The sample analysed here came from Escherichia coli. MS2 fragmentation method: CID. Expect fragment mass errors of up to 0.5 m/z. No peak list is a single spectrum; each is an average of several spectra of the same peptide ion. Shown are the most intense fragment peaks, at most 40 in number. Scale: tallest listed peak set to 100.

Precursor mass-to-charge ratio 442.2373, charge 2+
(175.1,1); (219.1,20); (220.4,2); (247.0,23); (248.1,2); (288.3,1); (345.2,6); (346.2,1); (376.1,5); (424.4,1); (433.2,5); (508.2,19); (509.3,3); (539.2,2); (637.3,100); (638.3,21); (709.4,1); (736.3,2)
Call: FVEYGIR, probability 99%
Modifications: none | Molecular formula: C42H62N10O11 | Residues the ladder does not order: G5-I6
Assignments: 175.1 -> y1 | 345.2 -> y3 | 508.2 -> y4 | 637.3 -> y5 | 736.3 -> y6 | 247.0 -> b2 | 376.1 -> b3 | 539.2 -> b4 | 709.4 -> b6 | 219.1 -> a2 | 433.2 -> precursor-18^2 | 509.3 -> y4 13C | 638.3 -> y5 13C